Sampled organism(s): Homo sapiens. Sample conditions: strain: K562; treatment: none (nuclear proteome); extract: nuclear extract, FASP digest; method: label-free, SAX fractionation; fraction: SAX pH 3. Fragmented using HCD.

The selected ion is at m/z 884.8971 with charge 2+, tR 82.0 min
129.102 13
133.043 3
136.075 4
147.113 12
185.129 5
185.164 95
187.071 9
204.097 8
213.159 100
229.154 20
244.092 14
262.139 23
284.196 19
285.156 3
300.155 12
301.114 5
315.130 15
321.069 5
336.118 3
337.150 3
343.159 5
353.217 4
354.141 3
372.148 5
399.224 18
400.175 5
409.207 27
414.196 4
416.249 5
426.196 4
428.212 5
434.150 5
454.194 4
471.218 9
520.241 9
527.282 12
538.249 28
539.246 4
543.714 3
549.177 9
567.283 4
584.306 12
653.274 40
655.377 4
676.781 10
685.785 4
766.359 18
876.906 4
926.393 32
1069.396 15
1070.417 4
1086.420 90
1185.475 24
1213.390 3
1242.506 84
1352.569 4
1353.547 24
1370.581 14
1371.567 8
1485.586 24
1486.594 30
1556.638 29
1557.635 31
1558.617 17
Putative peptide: VLADQGVC[Carbamidomethyl]C[Carbamidomethyl]IDEFDK
P(correct): 0.99
PTMs: carbamidomethylation on C8 and carbamidomethylation on C9; Monoisotopic mass: 1767.7808 Da; Mass error: -0.6 ppm; Share of listed intensity explained: 88%; Backbone bonds with an ion: 13 of 14; Organism: Homo sapiens
Annotation:
* 213.159 = b2
* 185.164 = a2
* 1086.420 = y8
* 1242.506 = y10
* 653.274 = y5
* 926.393 = y7
* 1557.635 = y13 M+1
* 1486.594 = y12 M+1
* 1556.638 = y13
* 538.249 = y4
* 409.207 = y3
* 1485.586 = y12
* 1185.475 = y9
* 1353.547 = y11-NH3
* 262.139 = y2
* 284.196 = b3
* 766.359 = y6
* 399.224 = b4
* 315.130 = internal ADQ
* 1069.396 = y8-NH3
* 1370.581 = y11
* 244.092 = internal DQ
* 129.102 = y1-H2O
* 300.155 = internal LAD
* 584.306 = b6
* 527.282 = b5
* 147.113 = y1
* 676.781 = y11-H2O^2+
* 187.071 = internal AD
* 549.177 = internal C[Carbamidomethyl]C[Carbamidomethyl]ID
* 520.241 = y4-H2O
* 301.114 = internal DQG
* 321.069 = internal C[Carbamidomethyl]C[Carbamidomethyl]
* 428.212 = internal LADQ
* 434.150 = internal C[Carbamidomethyl]C[Carbamidomethyl]I
* 372.148 = internal ADQG
* 185.129 = internal LA
* 685.785 = y11^2+
* 567.283 = b6-NH3
* 1352.569 = y11-H2O
* 543.714 = y8^2+
* 133.043 = imm. C(cam)
* 285.156 = internal QGV